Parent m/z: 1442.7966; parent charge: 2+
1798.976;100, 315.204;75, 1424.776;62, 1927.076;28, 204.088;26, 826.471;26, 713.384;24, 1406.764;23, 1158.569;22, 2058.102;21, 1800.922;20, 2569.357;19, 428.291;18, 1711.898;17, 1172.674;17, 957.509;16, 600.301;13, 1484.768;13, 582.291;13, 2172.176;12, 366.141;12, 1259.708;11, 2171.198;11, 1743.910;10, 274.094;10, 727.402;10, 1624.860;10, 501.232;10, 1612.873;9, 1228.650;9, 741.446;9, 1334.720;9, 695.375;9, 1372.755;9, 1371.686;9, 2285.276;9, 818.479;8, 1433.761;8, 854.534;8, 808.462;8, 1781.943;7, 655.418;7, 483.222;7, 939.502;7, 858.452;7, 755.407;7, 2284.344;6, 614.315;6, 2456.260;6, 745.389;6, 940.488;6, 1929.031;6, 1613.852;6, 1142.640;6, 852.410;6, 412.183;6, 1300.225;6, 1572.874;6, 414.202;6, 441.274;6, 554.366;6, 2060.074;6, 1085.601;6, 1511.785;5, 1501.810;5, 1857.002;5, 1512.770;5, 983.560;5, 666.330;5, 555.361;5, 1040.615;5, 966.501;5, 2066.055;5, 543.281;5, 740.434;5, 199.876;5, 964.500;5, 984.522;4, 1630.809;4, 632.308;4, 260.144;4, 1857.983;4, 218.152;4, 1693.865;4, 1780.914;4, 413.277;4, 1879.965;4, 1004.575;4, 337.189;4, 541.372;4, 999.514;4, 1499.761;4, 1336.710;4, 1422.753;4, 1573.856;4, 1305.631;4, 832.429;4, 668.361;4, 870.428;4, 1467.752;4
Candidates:
1. AVDQSVLLMKPEAELSPASVYNLLPAK via the M+1 peak (prob. 0.90)
Modified residues: none; Chemical formula: C130H215N31O40S; Matched intensity: 57%; Cleavages seen: 20 of 26; Residues the ladder does not order: V2-Q4, P11-E12, P17-A18, S19-V20, A26-K27
Assignments: y17+ at 1798.976, y3+ at 315.204, y18+ at 1927.076, b8+ at 826.471, b7+ at 713.384, y26++ at 1406.764, y19+ at 2058.102, b24+ at 2569.357, y4+ at 428.291, b16+ at 1711.898, y11+ at 1172.674, b9+ at 957.509, b6+ at 600.301, b6-H2O+ at 582.291, y12+ at 1259.708, y20+ at 2171.198, b15+ at 1624.860, b5+ at 501.232, b23++ at 1228.650, b7-H2O+ at 695.375, y7+ at 818.479, parent-NH3++ at 1433.761, b8-H2O+ at 808.462, y17-NH3+ at 1781.943, y6+ at 655.418, b5-H2O+ at 483.222, b9-H2O+ at 939.502, b23+ at 2456.260, b18++ at 940.488, y21++ at 1142.640, y15+ at 1572.874, b4+ at 414.202, b10+ at 1085.601, b14+ at 1511.785, y14+ at 1501.810, b20+ at 2066.055, internal-PASVYN at 632.308, internal-MK at 260.144, y2+ at 218.152, b16-H2O+ at 1693.865, internal-SVLL at 413.277, b18+ at 1879.965, y9+ at 1004.575, y5+ at 541.372

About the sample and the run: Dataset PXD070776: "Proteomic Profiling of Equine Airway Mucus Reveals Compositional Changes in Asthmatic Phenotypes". Sample: Equus caballus. Conditions of this sample: material: airway mucus from bronchoalveolar lavage fluid; extract: Alcian Blue precipitated mucus pellet, FASP tryptic digest. Proteolysis was carried out with trypsin. MS instrument: Q Exactive HF | fragmentation: HCD.